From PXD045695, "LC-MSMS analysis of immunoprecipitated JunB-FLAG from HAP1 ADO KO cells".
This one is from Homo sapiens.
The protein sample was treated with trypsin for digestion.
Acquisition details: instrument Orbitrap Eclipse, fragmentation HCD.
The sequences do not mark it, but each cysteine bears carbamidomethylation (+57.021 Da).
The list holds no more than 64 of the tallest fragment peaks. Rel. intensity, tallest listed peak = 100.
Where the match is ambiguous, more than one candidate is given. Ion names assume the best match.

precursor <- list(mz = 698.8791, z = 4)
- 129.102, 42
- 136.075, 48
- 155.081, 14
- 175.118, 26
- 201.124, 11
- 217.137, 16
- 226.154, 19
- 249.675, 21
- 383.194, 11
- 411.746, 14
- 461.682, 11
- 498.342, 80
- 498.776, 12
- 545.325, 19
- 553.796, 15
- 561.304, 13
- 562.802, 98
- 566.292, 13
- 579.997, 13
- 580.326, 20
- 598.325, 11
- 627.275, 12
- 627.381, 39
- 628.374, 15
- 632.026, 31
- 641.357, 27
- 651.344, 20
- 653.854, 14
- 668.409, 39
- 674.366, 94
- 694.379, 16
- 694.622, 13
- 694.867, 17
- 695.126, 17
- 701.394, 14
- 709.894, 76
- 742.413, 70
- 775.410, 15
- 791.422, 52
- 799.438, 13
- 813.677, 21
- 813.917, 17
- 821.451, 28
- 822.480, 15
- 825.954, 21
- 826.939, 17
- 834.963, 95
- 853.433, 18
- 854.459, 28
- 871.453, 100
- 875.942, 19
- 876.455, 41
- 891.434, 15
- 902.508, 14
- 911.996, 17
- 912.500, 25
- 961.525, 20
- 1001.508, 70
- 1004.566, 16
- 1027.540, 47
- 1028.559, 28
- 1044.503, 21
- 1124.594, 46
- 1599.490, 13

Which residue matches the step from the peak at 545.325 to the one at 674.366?
A difference of 129.041 is observed; it matches glutamate (E), residue mass 129.043.

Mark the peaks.
y1 +R	175.118
y4 +PLL	498.342
y4 2+	249.675
y5 +E	627.381
y6 +D	742.413
y7 +E	871.453
y9 +GV	1027.540
y10 +P	1124.594
y10 2+	562.802
y11 2+ +A	598.325
b4	545.325
b5 +E	674.366
b8 +PTE	1001.508
b14 2+	799.438
b15 2+ +A	834.963
b17 2+ +PG	911.996
b18 2+ +V	961.525
b18 3+	641.357
y7-H2O	853.433
y10-H2O 2+	553.796
y15-NH3 2+	775.410
b7-H2O	854.459
b15-H2O 2+	825.954
precursor-H2O 4+	694.379
precursor-NH3 4+	694.622
internal PG	155.081
internal PK	226.154
internal PGVE	383.194
precursor-NH3 4+ 13C	694.867
b17 2+ 13C	912.500

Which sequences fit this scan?
RIFQEPTEPKTKAAAPGVEDEPLLR (secure, 99%)

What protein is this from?
Ribonucleoside-diphosphate reductase subunit M2 (RRM2, P31350), residues 50 to 74.

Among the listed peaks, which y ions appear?
y1, y4, y5, y6, y7, y9, y10 and y11.

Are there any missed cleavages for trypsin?
3 (after R1, K10 and K12).

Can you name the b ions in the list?
b4, b5, b8, b14, b15, b17 and b18.